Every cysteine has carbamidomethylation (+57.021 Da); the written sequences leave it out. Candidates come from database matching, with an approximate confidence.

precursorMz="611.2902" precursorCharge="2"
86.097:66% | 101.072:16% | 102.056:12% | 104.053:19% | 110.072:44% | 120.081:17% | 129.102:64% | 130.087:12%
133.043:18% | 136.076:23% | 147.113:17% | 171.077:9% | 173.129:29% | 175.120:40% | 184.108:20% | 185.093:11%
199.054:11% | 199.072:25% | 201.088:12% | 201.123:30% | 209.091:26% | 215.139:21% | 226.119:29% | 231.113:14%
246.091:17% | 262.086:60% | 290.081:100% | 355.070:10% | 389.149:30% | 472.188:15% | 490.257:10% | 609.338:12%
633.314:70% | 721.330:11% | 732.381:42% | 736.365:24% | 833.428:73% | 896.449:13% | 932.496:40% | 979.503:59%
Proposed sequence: CEVTVGAQMAR
Certainty: 99%
PTMs: only the fixed ones; Elemental formula: C48H84N16O17S2; Monoisotopic mass: 1220.5642 Da; Mass error: +1.4 ppm; Explained intensity: 51%; Cleavages seen: 5 of 10; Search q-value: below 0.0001; Neutral mass: 1220.566 Da
Matched peaks:
86.097:66% unassigned | 101.072:16% immonium Q | 102.056:12% immonium E | 104.053:19% immonium M | 110.072:44% unassigned | 120.081:17% unassigned | 129.102:64% unassigned | 130.087:12% unassigned
133.043:18% a1 | 136.076:23% unassigned | 147.113:17% unassigned | 171.077:9% unassigned | 173.129:29% internal-VT-CO | 175.120:40% y1 | 184.108:20% unassigned | 185.093:11% unassigned
199.054:11% unassigned | 199.072:25% unassigned | 201.088:12% unassigned | 201.123:30% internal-VT | 209.091:26% unassigned | 215.139:21% unassigned | 226.119:29% unassigned | 231.113:14% unassigned
246.091:17% unassigned | 262.086:60% a2 | 290.081:100% b2 | 355.070:10% unassigned | 389.149:30% b3 | 472.188:15% b4-H2O | 490.257:10% unassigned | 609.338:12% unassigned
633.314:70% y6 | 721.330:11% unassigned | 732.381:42% y7 | 736.365:24% unassigned | 833.428:73% y8 | 896.449:13% unassigned | 932.496:40% y9 | 979.503:59% unassigned

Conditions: Peptides were generated by digestion with trypsin. Fragmentation method: HCD.